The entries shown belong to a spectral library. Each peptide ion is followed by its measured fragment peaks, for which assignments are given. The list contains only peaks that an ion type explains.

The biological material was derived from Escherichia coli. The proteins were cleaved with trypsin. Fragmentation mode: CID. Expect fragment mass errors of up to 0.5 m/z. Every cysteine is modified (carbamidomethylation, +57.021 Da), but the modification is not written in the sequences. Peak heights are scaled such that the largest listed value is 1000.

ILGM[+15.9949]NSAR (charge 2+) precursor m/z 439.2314
199.14 / 299 "a2+",
209.15 / 49 "b2-H2O+",
227.16 / 220 "b2+",
246.15 / 93 "y2+",
284.03 / 27 "b3+",
333.03 / 21 "y3+",
382.77 / 166 "y7++",
447.14 / 42 "y4+",
448.06 / 17 "y4+ isotope",
545.26 / 83 "b5+",
594.15 / 34 "y5+",
614.21 / 42 "b6-H2O+",
632.23 / 738 "b6+",
633.22 / 197 "b6+ isotope",
651.17 / 1000 "y6+",
652.13 / 412 "y6+ isotope",
764.24 / 60 "y7+",
765.23 / 38 "y7+ isotope"
Confidence in the match: 0.99

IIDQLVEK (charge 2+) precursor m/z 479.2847
199.16 / 175 "a2+",
227.11 / 144 "b2+",
276.09 / 24 "y2+",
375.19 / 30 "y3+",
616.30 / 55 "y5+",
617.15 / 28 "y5+ isotope",
682.31 / 35 "b6+",
731.31 / 1000 "y6+",
732.26 / 204 "y6+ isotope",
811.33 / 35 "b7+",
844.38 / 66 "y7+",
845.36 / 31 "y7+ isotope"
Confidence in the match: 0.99

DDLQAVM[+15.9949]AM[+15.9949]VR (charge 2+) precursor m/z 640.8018
274.12 / 261 "y2+",
344.09 / 217 "b3+",
421.21 / 186 "y3+",
469.35 / 519 "y8++",
472.10 / 299 "b4+",
492.15 / 584 "y4+",
493.07 / 153 "y4+ isotope",
543.11 / 719 "b5+",
544.10 / 326 "b5+ isotope",
632.01 / 700 "precursor-H2O++",
632.76 / 625 "precursor-NH3++",
738.21 / 1000 "y6+",
739.22 / 443 "y6+ isotope",
789.15 / 325 "b7+",
790.25 / 152 "b7+ isotope",
809.26 / 955 "y7+",
937.39 / 212 "y8+",
1007.30 / 266 "b9+",
1106.33 / 203 "b10+",
1107.33 / 172 "b10+ isotope"
Confidence in the match: 0.99

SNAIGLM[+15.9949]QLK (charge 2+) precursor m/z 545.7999
202.10 / 104 "b2+",
273.10 / 266 "b3+",
358.11 / 117 "a4+",
369.15 / 111 "b4-NH3+",
386.09 / 212 "b4+",
535.22 / 133 "y4+",
536.55 / 604 "precursor-H2O++",
648.23 / 107 "y5+",
688.32 / 65 "y6-NH3+",
705.29 / 1000 "y6+",
706.33 / 202 "y6+ isotope",
818.35 / 279 "y7+",
819.30 / 84 "y7+ isotope",
889.48 / 189 "y8+",
927.39 / 59 "b9-NH3+",
944.39 / 108 "b9+"
Confidence in the match: 0.99

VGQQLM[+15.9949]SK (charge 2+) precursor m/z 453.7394
157.06 / 112 "b2+",
234.11 / 288 "y2+",
257.04 / 83 "a3+",
285.11 / 242 "b3+",
375.56 / 751 "y6++",
381.10 / 498 "y3+",
382.07 / 73 "y3+ isotope",
404.26 / 291 "y7++",
413.17 / 260 "b4+",
444.59 / 1000 "precursor-H2O++",
494.15 / 575 "y4+",
495.10 / 145 "y4+ isotope",
509.21 / 100 "b5-NH3+",
526.19 / 265 "b5+",
605.19 / 98 "y5-NH3+",
622.24 / 851 "y5+",
623.27 / 197 "y5+ isotope",
673.27 / 201 "b6+",
733.26 / 86 "y6-NH3+",
750.31 / 358 "y6+",
760.18 / 78 "b7+",
790.35 / 77 "y7-NH3+",
807.27 / 622 "y7+",
808.20 / 141 "y7+ isotope"
Confidence in the match: 0.99